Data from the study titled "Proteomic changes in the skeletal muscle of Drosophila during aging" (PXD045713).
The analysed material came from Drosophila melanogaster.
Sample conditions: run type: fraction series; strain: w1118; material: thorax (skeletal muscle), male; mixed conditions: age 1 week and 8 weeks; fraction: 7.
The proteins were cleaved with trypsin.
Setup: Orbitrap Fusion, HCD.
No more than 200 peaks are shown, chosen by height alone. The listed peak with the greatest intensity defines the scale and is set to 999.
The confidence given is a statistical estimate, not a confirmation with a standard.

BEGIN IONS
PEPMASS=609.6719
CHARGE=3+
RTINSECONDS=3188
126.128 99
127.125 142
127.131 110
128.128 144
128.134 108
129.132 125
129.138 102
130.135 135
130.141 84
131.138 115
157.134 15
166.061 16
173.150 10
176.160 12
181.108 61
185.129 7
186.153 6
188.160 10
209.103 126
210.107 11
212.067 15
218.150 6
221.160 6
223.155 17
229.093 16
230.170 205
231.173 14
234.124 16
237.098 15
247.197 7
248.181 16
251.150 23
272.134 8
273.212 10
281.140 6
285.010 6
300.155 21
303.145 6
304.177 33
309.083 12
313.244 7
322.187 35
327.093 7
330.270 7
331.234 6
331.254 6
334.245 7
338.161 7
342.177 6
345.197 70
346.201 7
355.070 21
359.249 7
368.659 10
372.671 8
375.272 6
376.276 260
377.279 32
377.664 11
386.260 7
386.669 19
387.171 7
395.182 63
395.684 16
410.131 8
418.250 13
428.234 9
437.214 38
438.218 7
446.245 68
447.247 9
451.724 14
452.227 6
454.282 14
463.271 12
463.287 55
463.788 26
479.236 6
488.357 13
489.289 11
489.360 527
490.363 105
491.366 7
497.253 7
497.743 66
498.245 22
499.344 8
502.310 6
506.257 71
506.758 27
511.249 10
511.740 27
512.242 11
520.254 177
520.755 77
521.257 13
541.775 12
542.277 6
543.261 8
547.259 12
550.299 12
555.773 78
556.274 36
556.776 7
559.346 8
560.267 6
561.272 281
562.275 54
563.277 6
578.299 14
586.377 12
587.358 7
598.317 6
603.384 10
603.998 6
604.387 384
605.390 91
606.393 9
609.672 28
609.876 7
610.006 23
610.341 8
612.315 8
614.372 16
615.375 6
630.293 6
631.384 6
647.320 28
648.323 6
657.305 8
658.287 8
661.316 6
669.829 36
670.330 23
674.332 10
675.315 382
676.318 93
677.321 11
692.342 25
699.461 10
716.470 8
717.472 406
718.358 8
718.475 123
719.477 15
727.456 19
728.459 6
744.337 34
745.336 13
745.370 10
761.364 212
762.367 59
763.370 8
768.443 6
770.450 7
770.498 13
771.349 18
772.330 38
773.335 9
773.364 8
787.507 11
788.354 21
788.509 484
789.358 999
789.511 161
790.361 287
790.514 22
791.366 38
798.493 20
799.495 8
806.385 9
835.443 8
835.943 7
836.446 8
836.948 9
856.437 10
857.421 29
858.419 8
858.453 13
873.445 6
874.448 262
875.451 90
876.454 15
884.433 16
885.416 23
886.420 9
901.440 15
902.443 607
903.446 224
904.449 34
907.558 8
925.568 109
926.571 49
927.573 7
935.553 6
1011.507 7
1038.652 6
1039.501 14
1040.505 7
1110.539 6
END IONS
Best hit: [TMT6plex]-DTDNNLHAIDLK[TMT6plex] - firm, 99%
Molecular formula: C73[13C]8H133N19[15N]2O26
Calculated monoisotopic mass: 1825.9940 Da
Precursor mass error: -0.1 ppm
Matched intensity: 89%
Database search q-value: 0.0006
Species: Drosophila melanogaster
Precursor neutral mass: 1825.994 Da
Order not shown by the fragments: none
Annotated peaks: 789.358 (b5), 902.443 (b6), 489.360 (y2), 788.509 (y5), 717.472 (y4), 604.387 (y3), 675.315 (b4), 790.361 (b5 isotope), 561.272 (b3), 874.448 (a6), 376.276 (y1), 903.446 (b6 isotope), 761.364 (a5), 230.170 (tag ion), 520.254 (b7 2+), 789.511 (y5 isotope), 128.128 (reporter), 127.125 (reporter), 130.135 (reporter), 209.103 (int HA), 129.132 (reporter), 718.475 (y4 isotope), 131.138 (reporter), 127.131 (reporter), 925.568 (y6), 128.134 (reporter), 490.363 (y2 isotope), 129.138 (reporter), 126.128 (reporter), 676.318 (b4 isotope), 605.390 (y3 isotope), 875.451 (a6 isotope), 130.141 (reporter), 555.773 (b8 2+), 520.755 (b7 2+ isotope), 345.197 (b1), 446.245 (b2), 181.108 (int HA-CO), 762.367 (a5 isotope), 463.287 (y6 2+), 562.275 (b3 isotope), 926.571 (y6 isotope), 437.214 (int HAID), 772.330 (b5-NH3), 791.366 (b5 2nd isotope), 669.829 (b10 2+), 556.274 (b8 2+ isotope), 322.187 (int LHA), 904.449 (b6 2nd isotope), 377.279 (y1 isotope), 609.672 (prec 3+), 647.320 (a4), 511.740 (b7-NH3 2+), 463.788 (y6 2+ isotope), 885.416 (b6-NH3), 610.006 (prec 3+ isotope), 251.150 (int LH), 670.330 (b10 2+ isotope), 790.514 (y5 2nd isotope), 300.155 (int AID), 771.349 (b5-H2O), 223.155 (int LH-CO), 229.093 (int NN), 884.433 (b6-H2O), 157.134 (int AI-CO), 719.477 (y4 2nd isotope), 876.454 (a6 2nd isotope), 454.282 (y6-H2O 2+), 231.173 (tag ion isotope), 1039.501 (b7), 418.250 (a2), 521.257 (b7 2+ 2nd isotope), 770.498 (y5-H2O), 547.259 (b8-NH3 2+), 586.377 (y3-H2O), 677.321 (b4 2nd isotope), 210.107 (int HA isotope), 512.242 (b7-NH3 2+ isotope), 699.461 (y4-H2O), 511.249 (b7-H2O 2+), 606.393 (y3 2nd isotope), 886.420 (b6-NH3 isotope), 773.335 (b5-NH3 isotope), 428.234 (b2-H2O), 447.247 (b2 isotope), 763.370 (a5 2nd isotope), 610.341 (prec 3+ 2nd isotope), 612.315 (b9 2+), 658.287 (b4-NH3), 907.558 (y6-H2O), 543.261 (b3-H2O), 657.305 (b4-H2O), 346.201 (b1 isotope), 587.358 (y3-NH3), 927.573 (y6 2nd isotope), 491.366 (y2 2nd isotope), 438.218 (int HAID isotope), 1040.505 (b7 isotope), 185.129 (int AI), 556.776 (b8 2+ 2nd isotope), 359.249 (y1-NH3), 1011.507 (a7), 479.236 (int NNLH), 661.316 (b10-NH3 2+), 1110.539 (b8), 563.277 (b3 2nd isotope), 1038.652 (y7), 648.323 (a4 isotope), 342.177 (int NNL), 603.998 (prec-NH3 3+)